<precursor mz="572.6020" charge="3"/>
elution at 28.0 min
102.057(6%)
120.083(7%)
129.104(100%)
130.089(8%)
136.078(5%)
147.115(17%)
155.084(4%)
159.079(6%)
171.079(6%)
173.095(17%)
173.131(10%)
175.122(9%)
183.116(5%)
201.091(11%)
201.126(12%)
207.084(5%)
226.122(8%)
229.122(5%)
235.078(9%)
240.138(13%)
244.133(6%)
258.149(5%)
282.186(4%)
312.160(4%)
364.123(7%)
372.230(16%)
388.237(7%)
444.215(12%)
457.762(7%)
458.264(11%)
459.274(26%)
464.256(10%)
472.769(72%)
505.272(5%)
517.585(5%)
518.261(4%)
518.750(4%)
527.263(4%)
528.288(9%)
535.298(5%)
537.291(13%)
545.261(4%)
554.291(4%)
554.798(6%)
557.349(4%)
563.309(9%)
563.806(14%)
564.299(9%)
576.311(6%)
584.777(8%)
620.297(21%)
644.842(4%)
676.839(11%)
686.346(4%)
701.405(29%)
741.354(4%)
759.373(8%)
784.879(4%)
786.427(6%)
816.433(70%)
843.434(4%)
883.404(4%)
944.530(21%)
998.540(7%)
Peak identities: 129.104 = y1-H2O, 620.297 = y10²⁺, 147.115 = y1, 372.230 = y3, 676.839 = y11²⁺, 235.078 = b2, 130.089 = y1-NH3, 584.777 = y9²⁺, 364.123 = b3, 171.079 = b2-CH4SO, 102.057 = immonium E, 207.084 = a2, 535.298 = y4, 136.078 = immonium Y, 258.149 = y2-NH3, 784.879 = y13²⁺, 644.842 = y11-CH4SO²⁺, 518.750 = y8-NH3²⁺, 527.263 = y8²⁺
Peptide call: M[Oxidation]SELADQM[Oxidation]DKYPQK
Posterior probability: 0.99
Modifications: oxidation on M1 and oxidation on M8; Molecular formula: C71H114N18O27S2; Theoretical neutral mass: 1714.7542 Da; Error: +17.4 ppm; Bonds covered: 9 of 13; Taxon: Brochothrix thermosphacta; Measured neutral mass: 1714.784 Da; Stretches of unproven order: Q7-K10, P12-Q13

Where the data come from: Sample conditions: material: bacterial cells; medium: meat simulation medium; time: exponential growth phase. The proteins had been digested by trypsin. Instrument = Q Exactive HF-X; fragmentation = HCD.